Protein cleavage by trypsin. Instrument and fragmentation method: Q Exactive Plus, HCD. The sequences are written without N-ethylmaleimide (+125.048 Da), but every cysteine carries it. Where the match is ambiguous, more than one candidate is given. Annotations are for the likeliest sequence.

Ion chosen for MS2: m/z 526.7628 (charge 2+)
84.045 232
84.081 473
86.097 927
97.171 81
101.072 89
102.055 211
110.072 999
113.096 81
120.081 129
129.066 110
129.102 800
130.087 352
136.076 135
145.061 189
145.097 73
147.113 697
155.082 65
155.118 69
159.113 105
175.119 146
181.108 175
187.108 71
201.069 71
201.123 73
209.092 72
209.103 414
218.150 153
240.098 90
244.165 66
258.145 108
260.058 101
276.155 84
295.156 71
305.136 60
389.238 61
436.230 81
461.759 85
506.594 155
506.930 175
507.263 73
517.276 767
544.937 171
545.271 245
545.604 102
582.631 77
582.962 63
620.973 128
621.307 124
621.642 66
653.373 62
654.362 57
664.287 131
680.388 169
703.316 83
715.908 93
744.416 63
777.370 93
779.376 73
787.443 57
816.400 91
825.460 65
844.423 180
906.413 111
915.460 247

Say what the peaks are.
147.113,y1
276.155,y2
389.238,y3
844.423,y6
915.460,y7
209.103,b2
436.230,b4
664.287,b5
777.370,b6
906.413,b7
129.102,y1-H2O
130.087,y1-NH3
258.145,y2-H2O
305.136,b3-H2O
181.108,a2
84.045,Imm-E-H2O
84.081,Imm-K-NH3
86.097,Imm-L/I
102.055,Imm-E
110.072,Imm-H

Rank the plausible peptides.
HANLCLEK
Estimated confidence: 0.99

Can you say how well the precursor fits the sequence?
Computed m/z 526.7633, giving -1.0 ppm error.

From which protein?
UDP-N-acetylglucosamine--peptide N-acetylglucosaminyltransferase 110 kDa subunit (sxc, Q7KJA9), residues 556 to 563.